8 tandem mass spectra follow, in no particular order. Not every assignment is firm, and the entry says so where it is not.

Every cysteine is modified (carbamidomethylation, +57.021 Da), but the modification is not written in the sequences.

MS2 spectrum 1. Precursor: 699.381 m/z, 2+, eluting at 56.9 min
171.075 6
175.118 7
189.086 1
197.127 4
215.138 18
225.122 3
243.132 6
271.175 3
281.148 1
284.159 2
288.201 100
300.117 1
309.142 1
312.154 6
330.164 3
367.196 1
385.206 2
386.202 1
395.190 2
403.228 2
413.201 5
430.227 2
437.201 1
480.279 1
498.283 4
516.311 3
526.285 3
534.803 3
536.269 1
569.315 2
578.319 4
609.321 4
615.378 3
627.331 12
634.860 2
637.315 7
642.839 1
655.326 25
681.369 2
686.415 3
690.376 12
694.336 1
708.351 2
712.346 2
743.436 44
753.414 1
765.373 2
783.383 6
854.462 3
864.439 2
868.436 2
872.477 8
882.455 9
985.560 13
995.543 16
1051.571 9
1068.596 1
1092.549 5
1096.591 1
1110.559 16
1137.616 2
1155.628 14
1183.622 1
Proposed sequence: [Acetyl]-VTSVPEGTPTVLR (confidence 75%)
Measured neutral mass: 1396.747 Da
Assignments:
171.075 6 int TS-18
175.118 7 y1
189.086 1 int TS
197.127 4 int VP
215.138 18 a2
225.122 3 b2-18
243.132 6 b2
271.175 3 y2-17
281.148 1 ?
284.159 2 int SVP
288.201 100 y2
300.117 1 ?
309.142 1 ?
312.154 6 b3-18
330.164 3 b3
367.196 1 ?
385.206 2 int TSVP
386.202 1 ?
395.190 2 ?
403.228 2 ?
413.201 5 int SVPE
430.227 2 ?
437.201 1 ?
480.279 1 ?
498.283 4 ?
516.311 3 ?
526.285 3 b5
534.803 3 y10^2
536.269 1 ?
569.315 2 y11-18^2
578.319 4 y11^2
609.321 4 ?
615.378 3 ?
627.331 12 a6
634.860 2 ?
637.315 7 b6-18
642.839 1 ?
655.326 25 b6
681.369 2 ?
686.415 3 y6
690.376 12 p-18^2
694.336 1 b7-18
708.351 2 ?
712.346 2 b7
743.436 44 y7
753.414 1 ?
765.373 2 ?
783.383 6 ?
854.462 3 y8-18
864.439 2 ?
868.436 2 ?
872.477 8 y8
882.455 9 ?
985.560 13 ?
995.543 16 ?
1051.571 9 y10-17
1068.596 1 y10
1092.549 5 b11-18
1096.591 1 ?
1110.559 16 b11
1137.616 2 y11-18
1155.628 14 y11
1183.622 1 ?

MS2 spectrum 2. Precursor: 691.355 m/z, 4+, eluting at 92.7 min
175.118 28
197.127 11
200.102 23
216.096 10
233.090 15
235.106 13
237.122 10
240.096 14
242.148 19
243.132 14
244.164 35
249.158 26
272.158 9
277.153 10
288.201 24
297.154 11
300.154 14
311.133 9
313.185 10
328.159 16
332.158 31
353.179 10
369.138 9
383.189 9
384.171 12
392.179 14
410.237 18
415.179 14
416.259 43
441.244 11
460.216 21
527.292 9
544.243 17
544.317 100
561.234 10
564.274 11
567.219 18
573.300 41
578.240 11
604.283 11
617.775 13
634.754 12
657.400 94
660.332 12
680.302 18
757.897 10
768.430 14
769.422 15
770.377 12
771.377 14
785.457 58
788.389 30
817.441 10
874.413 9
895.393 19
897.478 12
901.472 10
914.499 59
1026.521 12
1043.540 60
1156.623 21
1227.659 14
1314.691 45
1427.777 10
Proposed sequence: YCVQLSQIQSQISALEEQLQQIR (confidence 99%)
Modified residues: only the fixed ones | Measured neutral mass: 2761.391 Da | Stretches of unproven order: Y1-Q11
Assignments:
175.118 28 y1
197.127 11 ?
200.102 23 ?
216.096 10 int SQ
233.090 15 ?
235.106 13 ?
237.122 10 ?
240.096 14 ?
242.148 19 int QL
243.132 14 int LE
244.164 35 ?
249.158 26 ?
272.158 9 int ISA
277.153 10 ?
288.201 24 y2
297.154 11 ?
300.154 14 ?
311.133 9 ?
313.185 10 ?
328.159 16 ?
332.158 31 ?
353.179 10 ?
369.138 9 ?
383.189 9 ?
384.171 12 ?
392.179 14 ?
410.237 18 ?
415.179 14 ?
416.259 43 y3
441.244 11 ?
460.216 21 ?
527.292 9 y4-17
544.243 17 ?
544.317 100 y4
561.234 10 ?
564.274 11 ?
567.219 18 ?
573.300 41 ?
578.240 11 ?
604.283 11 ?
617.775 13 ?
634.754 12 ?
657.400 94 y5
660.332 12 ?
680.302 18 ?
757.897 10 ?
768.430 14 y6-17
769.422 15 y13-18^2
770.377 12 ?
771.377 14 ?
785.457 58 y6
788.389 30 ?
817.441 10 ?
874.413 9 ?
895.393 19 ?
897.478 12 y7-17
901.472 10 ?
914.499 59 y7
1026.521 12 y8-17
1043.540 60 y8
1156.623 21 y9
1227.659 14 y10
1314.691 45 y11
1427.777 10 y12

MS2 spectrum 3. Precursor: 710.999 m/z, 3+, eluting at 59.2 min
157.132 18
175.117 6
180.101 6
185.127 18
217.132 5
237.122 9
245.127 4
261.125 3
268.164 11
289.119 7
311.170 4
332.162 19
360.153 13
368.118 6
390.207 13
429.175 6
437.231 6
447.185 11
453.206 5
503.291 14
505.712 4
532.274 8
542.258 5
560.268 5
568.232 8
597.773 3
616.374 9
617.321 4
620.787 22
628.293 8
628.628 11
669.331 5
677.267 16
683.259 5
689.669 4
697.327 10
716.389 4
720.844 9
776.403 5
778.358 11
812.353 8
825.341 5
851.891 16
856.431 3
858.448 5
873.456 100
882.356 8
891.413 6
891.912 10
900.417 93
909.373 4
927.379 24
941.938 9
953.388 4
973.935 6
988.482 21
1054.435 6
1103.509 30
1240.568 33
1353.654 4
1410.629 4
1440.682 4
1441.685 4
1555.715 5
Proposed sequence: ALM[Oxidation]PFDSLHDDPCLLTNR (confidence 99%)
Modified residues: oxidation on M3 | Measured neutral mass: 2129.975 Da | Stretches of unproven order: A1-L2, T16-N17
Assignments:
157.132 18 a2
175.117 6 y1
180.101 6 ?
185.127 18 b2
217.132 5 int PF-28
237.122 9 ?
245.127 4 int PF
261.125 3 int LM[Oxidation]
268.164 11 b3-64
289.119 7 ?
311.170 4 ?
332.162 19 b3
360.153 13 int PFD
368.118 6 int HDD
390.207 13 y3
429.175 6 ?
437.231 6 y7^2
447.185 11 int PFDS
453.206 5 int DSLH
503.291 14 y4
505.712 4 ?
532.274 8 ?
542.258 5 ?
560.268 5 int PFDSL
568.232 8 ?
597.773 3 ?
616.374 9 y5
617.321 4 ?
620.787 22 y10^2
628.293 8 ?
628.628 11 ?
669.331 5 ?
677.267 16 ?
683.259 5 ?
689.669 4 p-64^3
697.327 10 int PFDSLH
716.389 4 ?
720.844 9 y12^2
776.403 5 y6
778.358 11 y13^2
812.353 8 ?
825.341 5 ?
851.891 16 y14^2
856.431 3 y7-17
858.448 5 ?
873.456 100 y7
882.356 8 ?
891.413 6 ?
891.912 10 y15-17^2
900.417 93 y15^2
909.373 4 ?
927.379 24 ?
941.938 9 y16-64^2
953.388 4 ?
973.935 6 y16^2
988.482 21 y8
1054.435 6 ?
1103.509 30 y9
1240.568 33 y10
1353.654 4 y11
1410.629 4 ?
1440.682 4 y12
1441.685 4 y12 M+1
1555.715 5 y13

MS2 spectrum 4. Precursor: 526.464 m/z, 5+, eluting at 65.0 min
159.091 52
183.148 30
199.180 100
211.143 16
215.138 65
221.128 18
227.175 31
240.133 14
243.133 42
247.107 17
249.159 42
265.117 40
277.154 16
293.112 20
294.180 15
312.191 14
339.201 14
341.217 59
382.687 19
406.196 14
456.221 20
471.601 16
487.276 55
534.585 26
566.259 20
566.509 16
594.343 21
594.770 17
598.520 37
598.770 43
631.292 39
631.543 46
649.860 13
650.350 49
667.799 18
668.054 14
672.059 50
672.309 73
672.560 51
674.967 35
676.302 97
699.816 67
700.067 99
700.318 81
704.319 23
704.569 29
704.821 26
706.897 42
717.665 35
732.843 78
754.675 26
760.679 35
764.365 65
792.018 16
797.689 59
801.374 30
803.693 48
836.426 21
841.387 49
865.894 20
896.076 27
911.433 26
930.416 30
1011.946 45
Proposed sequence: SSKYIAWPLQGWQATFGGGDHPPK (confidence 60%)
Measured neutral mass: 2627.284 Da
Assignments:
159.091 52 immonium W
183.148 30 ?
199.180 100 ?
211.143 16 ?
215.138 65 ?
221.128 18 ?
227.175 31 ?
240.133 14 ?
243.133 42 ?
247.107 17 ?
249.159 42 ?
265.117 40 ?
277.154 16 ?
293.112 20 ?
294.180 15 ?
312.191 14 ?
339.201 14 ?
341.217 59 y3
382.687 19 y8^2
406.196 14 ?
456.221 20 y9^2
471.601 16 ?
487.276 55 ?
534.585 26 ?
566.259 20 ?
566.509 16 ?
594.343 21 ?
594.770 17 ?
598.520 37 ?
598.770 43 ?
631.292 39 ?
631.543 46 ?
649.860 13 ?
650.350 49 b6
667.799 18 ?
668.054 14 ?
672.059 50 ?
672.309 73 ?
672.560 51 ?
674.967 35 ?
676.302 97 ?
699.816 67 ?
700.067 99 ?
700.318 81 ?
704.319 23 ?
704.569 29 ?
704.821 26 ?
706.897 42 ?
717.665 35 ?
732.843 78 ?
754.675 26 ?
760.679 35 ?
764.365 65 y8
792.018 16 ?
797.689 59 ?
801.374 30 ?
803.693 48 ?
836.426 21 b7
841.387 49 ?
865.894 20 ?
896.076 27 ?
911.433 26 y9
930.416 30 ?
1011.946 45 ?

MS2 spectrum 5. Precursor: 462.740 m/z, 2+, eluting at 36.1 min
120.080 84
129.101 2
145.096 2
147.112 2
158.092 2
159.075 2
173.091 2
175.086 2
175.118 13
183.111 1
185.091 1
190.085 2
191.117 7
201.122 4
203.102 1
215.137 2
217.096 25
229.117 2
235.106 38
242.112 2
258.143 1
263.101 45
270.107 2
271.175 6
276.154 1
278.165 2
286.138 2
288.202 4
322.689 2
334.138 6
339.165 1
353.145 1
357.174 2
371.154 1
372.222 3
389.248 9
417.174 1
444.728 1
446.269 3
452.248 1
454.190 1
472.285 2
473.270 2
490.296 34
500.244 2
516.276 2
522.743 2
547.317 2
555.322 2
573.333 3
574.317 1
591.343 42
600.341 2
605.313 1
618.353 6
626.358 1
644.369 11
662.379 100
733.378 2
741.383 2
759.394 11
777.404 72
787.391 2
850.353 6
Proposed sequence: FDATTTLR (confidence 99%)
Modified residues: none | Measured neutral mass: 923.465 Da | Stretches of unproven order: none
Assignments:
120.080 84 immonium F
129.101 2 ?
145.096 2 int AT-28
147.112 2 ?
158.092 2 y1-17
159.075 2 ?
173.091 2 int AT
175.086 2 ?
175.118 13 y1
183.111 1 ?
185.091 1 int TT-18
190.085 2 ?
191.117 7 ?
201.122 4 ?
203.102 1 int TT
215.137 2 int TL
217.096 25 ?
229.117 2 ?
235.106 38 a2
242.112 2 ?
258.143 1 ?
263.101 45 b2
270.107 2 ?
271.175 6 y2-17
276.154 1 ?
278.165 2 ?
286.138 2 ?
288.202 4 y2
322.689 2 y6-18^2
334.138 6 b3
339.165 1 ?
353.145 1 ?
357.174 2 ?
371.154 1 ?
372.222 3 y3-17
389.248 9 y3
417.174 1 b4-18
444.728 1 ?
446.269 3 ?
452.248 1 ?
454.190 1 ?
472.285 2 y4-18
473.270 2 y4-17
490.296 34 y4
500.244 2 ?
516.276 2 ?
522.743 2 ?
547.317 2 ?
555.322 2 ?
573.333 3 y5-18
574.317 1 y5-17
591.343 42 y5
600.341 2 ?
605.313 1 ?
618.353 6 ?
626.358 1 ?
644.369 11 y6-18
662.379 100 y6
733.378 2 ?
741.383 2 ?
759.394 11 y7-18
777.404 72 y7
787.391 2 ?
850.353 6 ?

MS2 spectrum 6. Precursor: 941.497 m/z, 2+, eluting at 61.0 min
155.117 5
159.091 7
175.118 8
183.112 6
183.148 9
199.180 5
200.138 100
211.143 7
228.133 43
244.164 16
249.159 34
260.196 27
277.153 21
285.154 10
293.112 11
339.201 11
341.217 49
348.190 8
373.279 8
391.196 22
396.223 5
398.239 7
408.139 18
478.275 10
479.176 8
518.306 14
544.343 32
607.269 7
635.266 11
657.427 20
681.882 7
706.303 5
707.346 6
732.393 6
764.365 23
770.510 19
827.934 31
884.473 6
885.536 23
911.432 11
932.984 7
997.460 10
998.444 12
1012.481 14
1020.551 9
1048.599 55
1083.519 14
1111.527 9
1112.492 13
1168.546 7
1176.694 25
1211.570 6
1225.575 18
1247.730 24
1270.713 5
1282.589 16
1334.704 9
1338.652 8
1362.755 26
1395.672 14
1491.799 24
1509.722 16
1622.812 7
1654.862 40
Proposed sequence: NIYEDAKYDIIGNILK (confidence 99%)
Modified residues: none | Measured neutral mass: 1880.979 Da | Stretches of unproven order: L15-K16
Assignments:
155.117 5 ?
159.091 7 ?
175.118 8 ?
183.112 6 ?
183.148 9 ?
199.180 5 ?
200.138 100 a2
211.143 7 ?
228.133 43 b2
244.164 16 ?
249.159 34 int IY-28
260.196 27 y2
277.153 21 int IY
285.154 10 int IGN
293.112 11 int YE
339.201 11 ?
341.217 49 int NIL
348.190 8 ?
373.279 8 y3
391.196 22 b3
396.223 5 ?
398.239 7 int IIGN
408.139 18 int YED
478.275 10 ?
479.176 8 int YEDA
518.306 14 ?
544.343 32 y5
607.269 7 a5
635.266 11 b5
657.427 20 y6
681.882 7 y12^2
706.303 5 b6
707.346 6 ?
732.393 6 ?
764.365 23 ?
770.510 19 y7
827.934 31 y14^2
884.473 6 y15^2
885.536 23 y8
911.432 11 ?
932.984 7 p-17^2
997.460 10 b8
998.444 12 ?
1012.481 14 ?
1020.551 9 ?
1048.599 55 y9
1083.519 14 ?
1111.527 9 ?
1112.492 13 b9
1168.546 7 ?
1176.694 25 y10
1211.570 6 ?
1225.575 18 b10
1247.730 24 y11
1270.713 5 ?
1282.589 16 ?
1334.704 9 ?
1338.652 8 b11
1362.755 26 y12
1395.672 14 b12
1491.799 24 y13
1509.722 16 b13
1622.812 7 b14
1654.862 40 y14

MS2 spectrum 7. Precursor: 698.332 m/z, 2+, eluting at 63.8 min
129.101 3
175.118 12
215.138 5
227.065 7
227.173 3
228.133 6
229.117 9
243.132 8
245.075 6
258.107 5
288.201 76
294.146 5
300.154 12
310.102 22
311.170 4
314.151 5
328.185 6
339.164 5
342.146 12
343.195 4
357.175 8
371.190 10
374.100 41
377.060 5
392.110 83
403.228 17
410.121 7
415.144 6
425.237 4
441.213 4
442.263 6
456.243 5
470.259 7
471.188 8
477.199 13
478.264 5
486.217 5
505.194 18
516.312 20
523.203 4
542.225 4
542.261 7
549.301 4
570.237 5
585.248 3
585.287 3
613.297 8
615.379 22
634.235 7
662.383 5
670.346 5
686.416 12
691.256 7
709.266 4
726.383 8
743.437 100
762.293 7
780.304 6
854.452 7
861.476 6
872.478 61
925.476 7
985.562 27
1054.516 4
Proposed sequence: [Gln->pyro-Glu]-QMVEAQLATFM[Oxidation]K (confidence 90%)
Modified residues: cyclisation to pyroglutamate on the N-terminus and oxidation on M11 | Measured neutral mass: 1394.649 Da | Stretches of unproven order: Q1-V3, M11-K12
Assignments:
129.101 3 y1-18
175.118 12 ?
215.138 5 ?
227.065 7 ?
227.173 3 ?
228.133 6 ?
229.117 9 ?
243.132 8 ?
245.075 6 ?
258.107 5 ?
288.201 76 ?
294.146 5 y2
300.154 12 ?
310.102 22 ?
311.170 4 ?
314.151 5 a3
328.185 6 ?
339.164 5 ?
342.146 12 b3
343.195 4 ?
357.175 8 ?
371.190 10 ?
374.100 41 ?
377.060 5 ?
392.110 83 ?
403.228 17 ?
410.121 7 ?
415.144 6 ?
425.237 4 ?
441.213 4 y3
442.263 6 ?
456.243 5 ?
470.259 7 ?
471.188 8 b4
477.199 13 ?
478.264 5 y4-64
486.217 5 ?
505.194 18 ?
516.312 20 ?
523.203 4 ?
542.225 4 b5
542.261 7 y4
549.301 4 y5-64
570.237 5 ?
585.248 3 ?
585.287 3 ?
613.297 8 y5
615.379 22 ?
634.235 7 ?
662.383 5 y6-64
670.346 5 ?
686.416 12 ?
691.256 7 ?
709.266 4 ?
726.383 8 y6
743.437 100 ?
762.293 7 ?
780.304 6 ?
854.452 7 ?
861.476 6 y8-64
872.478 61 ?
925.476 7 y8
985.562 27 ?
1054.516 4 y9

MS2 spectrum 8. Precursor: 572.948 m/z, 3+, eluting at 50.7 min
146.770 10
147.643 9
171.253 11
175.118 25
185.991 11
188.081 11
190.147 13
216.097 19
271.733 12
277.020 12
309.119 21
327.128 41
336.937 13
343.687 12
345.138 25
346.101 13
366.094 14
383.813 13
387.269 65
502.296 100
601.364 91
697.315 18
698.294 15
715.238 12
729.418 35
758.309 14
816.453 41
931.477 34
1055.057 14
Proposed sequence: ESQLQEADSQVDLVR (confidence 99%)
Modified residues: none | Measured neutral mass: 1715.822 Da | Stretches of unproven order: E1-Q3, L4-A7, L13-V14
Assignments:
146.770 10 ?
147.643 9 ?
171.253 11 ?
175.118 25 y1
185.991 11 ?
188.081 11 ?
190.147 13 ?
216.097 19 int SQ
271.733 12 ?
277.020 12 ?
309.119 21 ?
327.128 41 b3-18
336.937 13 ?
343.687 12 ?
345.138 25 b3
346.101 13 ?
366.094 14 ?
383.813 13 ?
387.269 65 y3
502.296 100 y4
601.364 91 y5
697.315 18 b6-18
698.294 15 b6-17
715.238 12 ?
729.418 35 y6
758.309 14 ?
816.453 41 y7
931.477 34 y8
1055.057 14 ?

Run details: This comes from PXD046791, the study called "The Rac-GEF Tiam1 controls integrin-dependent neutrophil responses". Organism: Mus musculus. Peptides were produced with trypsin as the protease. Acquisition details: instrument Orbitrap Fusion Lumos, fragmentation HCD.